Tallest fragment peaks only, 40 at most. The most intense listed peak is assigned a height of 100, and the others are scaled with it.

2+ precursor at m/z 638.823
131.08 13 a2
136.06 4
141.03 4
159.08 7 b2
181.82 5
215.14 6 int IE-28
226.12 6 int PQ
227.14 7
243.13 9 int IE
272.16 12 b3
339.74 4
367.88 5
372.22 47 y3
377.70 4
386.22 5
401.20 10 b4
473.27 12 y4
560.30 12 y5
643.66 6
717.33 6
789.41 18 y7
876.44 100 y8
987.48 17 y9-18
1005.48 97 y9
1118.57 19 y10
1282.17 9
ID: SAIESTQSTPQK, 99%
Formula: C52H89N15O22; Calculated mass: 1275.6307 Da; Explained intensity: 87%; Backbone bonds with an ion: 7 of 11; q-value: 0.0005; Species: Homo sapiens; Residues whose order the peaks leave open: S1-A2, T6-Q7, P10-K12

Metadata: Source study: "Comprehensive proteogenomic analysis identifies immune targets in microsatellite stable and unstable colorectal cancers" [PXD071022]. The material is from Homo sapiens. The sample: material: primary tumor tissue (colon); clinical group: gastrointestinal stromal tumor; extract: HLA class I peptides (W6/32 immunoprecipitation). Proteolytic digestion was not part of the sample preparation. The experiment used Orbitrap Ascend as its mass spectrometer.